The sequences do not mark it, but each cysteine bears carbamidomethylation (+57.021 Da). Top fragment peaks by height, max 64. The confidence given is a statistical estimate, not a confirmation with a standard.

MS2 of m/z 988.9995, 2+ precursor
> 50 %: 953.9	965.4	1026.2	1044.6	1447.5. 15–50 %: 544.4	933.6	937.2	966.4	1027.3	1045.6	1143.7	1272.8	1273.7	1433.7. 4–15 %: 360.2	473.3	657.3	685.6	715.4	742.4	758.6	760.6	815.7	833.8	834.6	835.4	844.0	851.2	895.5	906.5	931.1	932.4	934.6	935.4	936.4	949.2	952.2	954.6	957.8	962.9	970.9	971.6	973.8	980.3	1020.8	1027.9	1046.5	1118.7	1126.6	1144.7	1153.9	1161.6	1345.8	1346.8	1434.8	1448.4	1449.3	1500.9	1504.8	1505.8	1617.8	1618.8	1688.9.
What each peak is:
y10	1044.6
b8	933.6
y10+i	1045.6
y11	1143.7
y12	1272.8
y5	544.4
y12+i	1273.7
b13	1433.7
b8+i	934.6
precursor-H2O^2	980.3
y11+i	1144.7
y7	758.6
y4	473.3
b15	1617.8
b16	1688.9
b15+i	1618.8
b7	834.6
y16^2	851.2
y3	360.2
b14	1504.8
y14	1500.9
y11-NH3	1126.6
y15^2	815.7
b7+i	835.4
b13+i	1434.8
y17^2	932.4
Assignment: IYAEDIEVGNDTLALANR
P(correct): 0.99
Mods: none
Chemical formula: C85H137N23O31
Mass error: -0.3 ppm
Matched intensity: 40%
Neutral mass: 1975.984 Da
Residues whose order the peaks leave open: D5-I6, G9-D11, T12-L13, N17-R18

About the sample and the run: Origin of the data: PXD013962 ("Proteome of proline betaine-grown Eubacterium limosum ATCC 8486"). Sample source (organism): Eubacterium limosum. Recorded for this sample: strain: ATCC 8486; material: cells; medium: defined medium with 50 mM proline betaine; treatment: growth substrate proline betaine. Proteins were proteolysed with trypsin. Mass spectrometer used: Orbitrap Fusion. Fragment m/z values are accurate only to about 0.5.